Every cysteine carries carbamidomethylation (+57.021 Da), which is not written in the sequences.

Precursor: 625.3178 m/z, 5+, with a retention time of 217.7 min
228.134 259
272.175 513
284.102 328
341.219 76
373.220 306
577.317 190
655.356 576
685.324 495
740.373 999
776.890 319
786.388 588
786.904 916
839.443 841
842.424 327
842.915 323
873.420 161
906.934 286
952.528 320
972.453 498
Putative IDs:
  KFFPGYVLVQMEMNEGTWHLVKDTPR	0.90
Formula: C144H216N36O38S2
Calculated monoisotopic mass: 3121.5518 Da
Intensity explained: 70%
Backbone bonds with an ion: 12 of 25
From protein: Transcription termination/antitermination protein NusG (nusG, Q88QP6)
Residues: 59-84
Residues whose order the peaks leave open: K1-G5, V9-Q10, G16-D23, P25-R26
Peaks accounted for: 740.373 is b6, 839.443 is b7, 655.356 is y11(2+), 272.175 is y2, 972.453 is y16(2+), 842.424 is y14(2+), 842.915 is b14(2+), 952.528 is b8, 776.890 is y13(2+), 373.220 is y3, 906.934 is y15(2+), 228.134 is internal VQ, 577.317 is b5, 341.219 is internal LVQ

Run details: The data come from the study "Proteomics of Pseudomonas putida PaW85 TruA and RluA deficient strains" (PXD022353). This sample is of Pseudomonas putida KT2440 origin. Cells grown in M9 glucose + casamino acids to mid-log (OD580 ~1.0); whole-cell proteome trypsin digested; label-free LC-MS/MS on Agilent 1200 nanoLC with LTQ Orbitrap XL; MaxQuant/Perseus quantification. Recorded for this sample: strain: PaW85 (KT2440 isogenic); material: whole cells; genotype: truA deletion; medium: M9 glucose + casamino acids; time: mid-log phase. Protease used: trypsin. The spectra were recorded on LTQ Orbitrap XL.